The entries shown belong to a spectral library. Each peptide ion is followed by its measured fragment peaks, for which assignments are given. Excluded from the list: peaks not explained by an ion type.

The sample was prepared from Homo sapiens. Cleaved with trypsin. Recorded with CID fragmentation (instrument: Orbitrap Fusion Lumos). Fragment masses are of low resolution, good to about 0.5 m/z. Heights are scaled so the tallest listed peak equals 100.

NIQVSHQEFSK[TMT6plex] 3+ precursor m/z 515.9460
937.4, 1 b8 isotope
936.4, 5 b8
721.4, 12 y4-H2O
659.9, 100 y9²⁺
651.1, 29 y9-H2O²⁺
610.4, 9 y3
595.8, 21 y8²⁺
585.8, 5 b10²⁺
546.3, 17 y7²⁺
542.3, 17 b5 or b9²⁺
510.0, 7 parent-H2O³⁺
502.8, 5 y6²⁺
468.8, 14 b8²⁺
464.3, 1 y2 isotope
463.3, 23 y2
455.2, 6 b4
434.3, 3 y5²⁺
376.3, 7 y1
356.2, 5 b3
305.7, 4 y3²⁺
228.1, 11 b2
200.1, 13 a2
Reliability: 0.99

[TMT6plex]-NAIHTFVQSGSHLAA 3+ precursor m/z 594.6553
1117.5, 3 y11
1016.5, 5 y10
869.4, 7 y9
811.5, 3 b13²⁺
770.4, 6 y8
755.0, 18 b12²⁺
745.9, 9 b12-H2O²⁺
686.4, 5 b11²⁺
665.3, 3 b4
642.3, 6 y7
588.6, 8 parent-H2O³⁺
570.8, 10 b8²⁺
565.0, 100 b14³⁺
559.0, 35 y11²⁺
541.4, 59 b13³⁺
529.3, 3 b3 isotope
528.3, 8 b3
506.7, 16 b7²⁺
503.6, 50 b12³⁺
457.3, 11 b6²⁺
383.7, 12 b5²⁺
333.3, 8 b4²⁺
Reliability: 0.99

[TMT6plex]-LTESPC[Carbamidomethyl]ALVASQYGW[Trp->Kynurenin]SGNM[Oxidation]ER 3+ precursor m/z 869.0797
1406.5, 2 y12 isotope
1405.5, 10 y12
1358.7, 8 b11
1335.5, 2 y11 isotope
1334.5, 12 y11
1316.5, 5 y11-H2O
1272.6, 2 b10 isotope
1271.6, 19 b10
1247.5, 7 y10
1216.2, 4 b20²⁺
1201.5, 5 b9 isotope
1200.6, 29 b9
1151.6, 5 b19²⁺
1120.5, 5 y9 isotope
1119.5, 40 y9
1101.5, 30 b8
992.5, 22 b16²⁺
989.5, 3 b7 isotope
988.5, 16 b7
957.3, 8 y8 isotope
956.4, 51 y8
939.5, 8 y8-H2O isotope
938.4, 14 y8-H2O
917.5, 3 b6
899.4, 15 y7
881.3, 4 y7-H2O
854.0, 10 b14²⁺
825.6, 100 b13²⁺
752.9, 3 y13²⁺
710.3, 2 y6 isotope
709.3, 26 y6
703.4, 4 y12²⁺
679.8, 15 b11²⁺
667.7, 4 y11²⁺
660.4, 10 b4
642.4, 5 b4-H2O
636.3, 44 b10²⁺
622.3, 25 y5
600.9, 61 b9²⁺
573.3, 7 b3
565.2, 6 y4
551.3, 48 b8²⁺
494.8, 16 b7²⁺
451.2, 3 y3
343.2, 3 b1
304.2, 2 y2
Reliability: 0.90